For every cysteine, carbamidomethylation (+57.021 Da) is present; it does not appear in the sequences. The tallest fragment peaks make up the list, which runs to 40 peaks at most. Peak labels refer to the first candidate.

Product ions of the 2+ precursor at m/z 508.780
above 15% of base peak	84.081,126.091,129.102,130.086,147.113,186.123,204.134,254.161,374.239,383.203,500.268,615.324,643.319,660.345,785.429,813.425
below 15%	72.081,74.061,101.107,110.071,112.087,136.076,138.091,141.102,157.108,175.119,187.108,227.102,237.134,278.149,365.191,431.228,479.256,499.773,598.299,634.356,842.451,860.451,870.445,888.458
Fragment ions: {"147.11": "y1", "204.13": "y2", "374.24": "y3", "634.36": "y5", "860.45": "y7", "254.16": "b2", "383.20": "b3", "643.32": "b5", "813.43": "b6", "870.45": "b7", "129.10": "y1-H2O", "130.09": "y1-NH3", "186.12": "y2-H2O", "187.11": "y2-NH3", "237.13": "b2-NH3", "365.19": "b3-H2O", "615.32": "a5", "785.43": "a6", "842.45": "a7", "499.77": "p-H2O^2", "500.27": "p-NH3^2", "431.23": "internal-PYK[Acetyl]", "84.08": "immonium K-NH3", "101.11": "immonium K", "112.09": "immonium R-NH3", "126.09": "immonium K(ac)-NH3", "136.08": "immonium Y"}
Peptide: RPEPYK[Acetyl]GK
Est. probability: 90%
Elemental formula: C46H73N13O13
Calculated monoisotopic mass: 1015.5451 Da
Cleavages seen: 6 of 7
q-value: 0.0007
Residues the ladder does not order: P4-Y5

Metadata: Sample details: method: data-dependent acquisition. Peptides were produced with trypsin as the protease. The peptide ions were fragmented by HCD.